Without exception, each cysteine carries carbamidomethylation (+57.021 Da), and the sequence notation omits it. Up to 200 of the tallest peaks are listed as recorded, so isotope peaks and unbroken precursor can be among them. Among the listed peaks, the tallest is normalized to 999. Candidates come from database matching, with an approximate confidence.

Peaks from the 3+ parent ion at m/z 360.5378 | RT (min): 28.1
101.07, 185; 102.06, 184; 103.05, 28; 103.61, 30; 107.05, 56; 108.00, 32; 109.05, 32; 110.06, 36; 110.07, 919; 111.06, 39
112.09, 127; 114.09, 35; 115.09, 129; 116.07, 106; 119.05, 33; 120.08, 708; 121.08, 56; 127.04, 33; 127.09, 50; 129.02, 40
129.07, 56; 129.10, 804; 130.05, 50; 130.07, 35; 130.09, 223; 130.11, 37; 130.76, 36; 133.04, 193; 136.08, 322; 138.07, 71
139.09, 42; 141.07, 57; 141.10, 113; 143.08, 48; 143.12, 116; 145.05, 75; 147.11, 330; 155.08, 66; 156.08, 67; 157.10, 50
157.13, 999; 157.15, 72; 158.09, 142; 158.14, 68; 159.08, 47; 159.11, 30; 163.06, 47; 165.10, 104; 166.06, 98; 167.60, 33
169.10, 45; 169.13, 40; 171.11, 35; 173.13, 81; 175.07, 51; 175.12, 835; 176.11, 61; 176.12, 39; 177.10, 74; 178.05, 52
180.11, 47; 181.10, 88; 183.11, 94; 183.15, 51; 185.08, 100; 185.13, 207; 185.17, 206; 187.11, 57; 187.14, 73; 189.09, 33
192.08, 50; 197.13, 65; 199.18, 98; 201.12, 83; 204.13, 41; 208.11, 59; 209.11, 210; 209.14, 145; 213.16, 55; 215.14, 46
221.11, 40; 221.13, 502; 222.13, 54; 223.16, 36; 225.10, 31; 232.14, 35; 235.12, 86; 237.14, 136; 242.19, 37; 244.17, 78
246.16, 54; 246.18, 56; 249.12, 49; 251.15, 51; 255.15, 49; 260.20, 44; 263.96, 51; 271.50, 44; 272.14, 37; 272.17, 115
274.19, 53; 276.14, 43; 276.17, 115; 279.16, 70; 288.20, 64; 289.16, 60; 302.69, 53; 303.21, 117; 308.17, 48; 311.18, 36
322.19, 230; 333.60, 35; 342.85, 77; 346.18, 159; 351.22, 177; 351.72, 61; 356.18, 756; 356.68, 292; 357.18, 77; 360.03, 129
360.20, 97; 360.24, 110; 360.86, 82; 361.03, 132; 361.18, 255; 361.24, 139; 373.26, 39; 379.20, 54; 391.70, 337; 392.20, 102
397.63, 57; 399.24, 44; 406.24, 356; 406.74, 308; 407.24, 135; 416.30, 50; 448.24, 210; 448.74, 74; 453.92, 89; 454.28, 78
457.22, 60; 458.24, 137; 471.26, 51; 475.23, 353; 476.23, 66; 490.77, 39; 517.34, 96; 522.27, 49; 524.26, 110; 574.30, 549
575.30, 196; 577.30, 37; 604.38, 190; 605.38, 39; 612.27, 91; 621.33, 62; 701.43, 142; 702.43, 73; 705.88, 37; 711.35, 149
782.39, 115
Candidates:
  AIIAHVEGNR (0.99)
PTMs: none; Chemical formula: C46H78N16O14; Share of listed intensity explained: 37%; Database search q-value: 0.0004; Residues whose order the peaks leave open: A1-I2
Labelled peaks:
175.12 y1
289.16 y2
346.18 y3
475.23 y4
574.30 y5
711.35 y6
356.18 y6^2
782.39 y7
391.70 y7^2
448.24 y8^2
185.13 b2
158.09 y1-NH3
272.14 y2-NH3
457.22 y4-H2O
157.13 a2
308.17 int(AHV)
322.19 int(IAH)
102.06 imm(E)
110.07 imm(H)
112.09 imm(R-NH3)
158.14 a2 iso1
176.12 y1 iso1
356.68 y6^2 iso1
357.18 y6^2 iso2
392.20 y7^2 iso1
448.74 y8^2 iso1
476.23 y4 iso1
575.30 y5 iso1

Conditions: Enzyme used for proteolysis: trypsin. Fragmentation by HCD; spectra measured on Q Exactive.